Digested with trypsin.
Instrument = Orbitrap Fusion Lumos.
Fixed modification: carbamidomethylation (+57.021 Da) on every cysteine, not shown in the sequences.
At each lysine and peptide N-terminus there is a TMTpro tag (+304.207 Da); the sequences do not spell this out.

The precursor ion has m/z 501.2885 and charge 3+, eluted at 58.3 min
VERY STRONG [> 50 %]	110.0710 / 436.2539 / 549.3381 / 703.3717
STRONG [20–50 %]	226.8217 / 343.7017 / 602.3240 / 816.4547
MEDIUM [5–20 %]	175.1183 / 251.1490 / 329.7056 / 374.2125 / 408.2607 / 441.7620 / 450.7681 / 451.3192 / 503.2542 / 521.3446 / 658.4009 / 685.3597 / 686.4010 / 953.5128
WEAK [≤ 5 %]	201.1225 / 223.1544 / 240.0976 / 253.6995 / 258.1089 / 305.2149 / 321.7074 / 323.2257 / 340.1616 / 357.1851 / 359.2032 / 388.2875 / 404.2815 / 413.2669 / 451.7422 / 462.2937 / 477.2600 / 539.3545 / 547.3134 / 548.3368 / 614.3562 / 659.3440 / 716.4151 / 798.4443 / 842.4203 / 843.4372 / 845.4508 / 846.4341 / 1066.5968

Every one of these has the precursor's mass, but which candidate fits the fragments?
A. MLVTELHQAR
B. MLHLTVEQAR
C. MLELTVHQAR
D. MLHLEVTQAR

Result: B, MLHLTVEQAR. Matched ions (b and y): 7 for A, 14 for B, 7 for C and 11 for D.

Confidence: very high, 99%
Ions assigned: 549.3381 b2 | 703.3717 y6 | 110.0710 imm H | 436.2539 b1 | 816.4547 y7 | 343.7017 b3^2+ | 602.3240 y5 | 503.2542 y4 | 686.4010 b3 | 175.1183 y1 | 521.3446 a2 | 374.2125 y3 | 441.7620 b5-H2O^2+ | 953.5128 y8 | 658.4009 a3 | 685.3597 y6-H2O | 251.1490 int LH | 408.2607 a1 | 450.7681 b5^2+ | 305.2149 whole tag | 223.1544 int LH-CO | 201.1225 int TV | 798.4443 y7-H2O | 258.1089 int EQ | 477.2600 y8^2+ | 357.1851 y3-NH3 | 1066.5968 y9 | 240.0976 int EQ-H2O